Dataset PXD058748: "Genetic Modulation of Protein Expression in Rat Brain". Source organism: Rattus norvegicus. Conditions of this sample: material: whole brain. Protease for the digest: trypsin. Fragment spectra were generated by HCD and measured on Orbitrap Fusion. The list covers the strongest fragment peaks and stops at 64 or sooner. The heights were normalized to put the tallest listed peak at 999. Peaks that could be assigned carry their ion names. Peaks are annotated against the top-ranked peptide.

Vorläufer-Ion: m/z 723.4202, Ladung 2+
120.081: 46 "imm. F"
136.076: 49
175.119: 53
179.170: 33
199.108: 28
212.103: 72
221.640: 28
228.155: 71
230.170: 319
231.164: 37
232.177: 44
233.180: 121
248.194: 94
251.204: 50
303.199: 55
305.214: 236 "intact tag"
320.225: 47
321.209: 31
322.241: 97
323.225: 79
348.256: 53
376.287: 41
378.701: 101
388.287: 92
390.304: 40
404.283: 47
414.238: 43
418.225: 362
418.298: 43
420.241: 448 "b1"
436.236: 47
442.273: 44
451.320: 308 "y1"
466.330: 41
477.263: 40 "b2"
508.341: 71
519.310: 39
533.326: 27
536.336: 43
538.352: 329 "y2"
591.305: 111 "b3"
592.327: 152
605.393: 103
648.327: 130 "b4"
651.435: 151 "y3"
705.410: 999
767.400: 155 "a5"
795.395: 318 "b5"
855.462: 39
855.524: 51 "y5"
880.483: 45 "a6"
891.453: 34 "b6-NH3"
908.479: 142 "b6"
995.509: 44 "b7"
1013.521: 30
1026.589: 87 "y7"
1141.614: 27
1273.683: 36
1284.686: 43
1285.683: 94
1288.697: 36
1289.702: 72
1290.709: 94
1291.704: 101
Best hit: (+304.21)-DGNGFISK(+304.21)
Est. probability: 0.45
Alternatives: (+304.21)-DGNGFLSK(+304.21) - 0.45
Leucine and isoleucine cannot be told apart here.
Measured neutral mass: 1444.826 Da